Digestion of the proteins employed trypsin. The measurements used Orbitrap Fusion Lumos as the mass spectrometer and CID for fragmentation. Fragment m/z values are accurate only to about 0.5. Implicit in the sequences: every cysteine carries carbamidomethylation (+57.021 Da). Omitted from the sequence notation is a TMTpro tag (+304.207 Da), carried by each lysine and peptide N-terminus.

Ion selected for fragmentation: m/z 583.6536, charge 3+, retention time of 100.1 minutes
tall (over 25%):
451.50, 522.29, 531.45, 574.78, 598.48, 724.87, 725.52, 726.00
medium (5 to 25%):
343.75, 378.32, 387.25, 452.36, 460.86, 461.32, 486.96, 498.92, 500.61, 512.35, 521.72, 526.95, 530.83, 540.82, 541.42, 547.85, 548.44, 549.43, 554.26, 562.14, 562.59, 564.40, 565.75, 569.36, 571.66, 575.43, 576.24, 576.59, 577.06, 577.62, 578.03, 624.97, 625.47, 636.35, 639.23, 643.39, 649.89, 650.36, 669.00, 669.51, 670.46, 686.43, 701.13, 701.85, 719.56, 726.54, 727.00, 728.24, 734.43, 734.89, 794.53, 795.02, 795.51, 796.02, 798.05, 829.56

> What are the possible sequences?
{"LMHSFCAFK": 0.99}

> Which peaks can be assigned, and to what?
- 451.50: y1
- 598.48: y2
- 531.45: b2-H2O
- 540.82: b6++
- 669.51: y3
- 578.03: parent-H2O+++
- 829.56: y4
- 387.25: b4++
- 378.32: b4-H2O++
- 576.59: b7++
- 686.43: b3
- 670.46: y3 13C
- 460.86: b5++
- 452.36: y1 13C
- 649.89: b8++

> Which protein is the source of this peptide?
Tissue factor pathway inhibitor (TFPI, P10646), residues 49 to 57.

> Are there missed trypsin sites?
No, none.